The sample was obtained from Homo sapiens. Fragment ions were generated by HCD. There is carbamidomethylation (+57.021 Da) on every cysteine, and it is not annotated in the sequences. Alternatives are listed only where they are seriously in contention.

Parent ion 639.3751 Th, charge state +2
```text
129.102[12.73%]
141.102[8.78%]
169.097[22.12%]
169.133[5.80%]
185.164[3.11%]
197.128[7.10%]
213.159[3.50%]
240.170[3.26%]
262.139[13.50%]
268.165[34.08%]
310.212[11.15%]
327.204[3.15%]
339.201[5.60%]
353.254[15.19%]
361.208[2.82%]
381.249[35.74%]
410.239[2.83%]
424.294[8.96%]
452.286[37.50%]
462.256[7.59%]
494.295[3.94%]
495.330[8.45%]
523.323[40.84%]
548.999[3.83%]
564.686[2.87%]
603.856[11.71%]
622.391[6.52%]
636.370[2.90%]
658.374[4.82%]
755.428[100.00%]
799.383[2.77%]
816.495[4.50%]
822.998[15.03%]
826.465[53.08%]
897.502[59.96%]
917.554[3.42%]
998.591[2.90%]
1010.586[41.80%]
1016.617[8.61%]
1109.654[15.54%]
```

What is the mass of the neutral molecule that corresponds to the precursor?
Using (m/z − 1.00728) × 2, the mass is 1276.736 Da.

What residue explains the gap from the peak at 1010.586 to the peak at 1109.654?
Measured gap 99.068 versus residue mass 99.068: a match to valine (V).

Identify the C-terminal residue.
Aspartate, D.

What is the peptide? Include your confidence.
#1 APVLAAPPVTVKD: confident

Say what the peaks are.
262.139 = y2+ | 361.208 = y3+ | 462.256 = y4+ | 658.374 = y6+ | 755.428 = y7+ | 826.465 = y8+ | 897.502 = y9+ | 1010.586 = y10+ | 1109.654 = y11+ | 603.856 = y12++ | 169.097 = b2+ | 268.165 = b3+ | 381.249 = b4+ | 452.286 = b5+ | 523.323 = b6+ | 816.495 = b9+ | 1016.617 = b11+ | 141.102 = a2+ | 240.170 = a3+ | 353.254 = a4+ | 424.294 = a5+ | 495.330 = a6+ | 169.133 = int. PV-CO | 185.164 = int. VL-CO | 197.128 = int. PV | 213.159 = int. VL | 310.212 = int. PVL | 494.295 = int. PPVTV | 622.391 = int. PPVTVK

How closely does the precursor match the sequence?
Using the theoretical m/z of 639.3768, one obtains an error of -2.7 ppm.

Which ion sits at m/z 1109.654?
That peak, m/z 1109.654, is y11+: the last 11 residues (VLAAPPVTVKD), charge 1+.

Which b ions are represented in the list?
b2, b3, b4, b5, b6, b9 and b11.

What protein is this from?
Protein cordon-bleu (COBL, O75128), residues 900 to 912.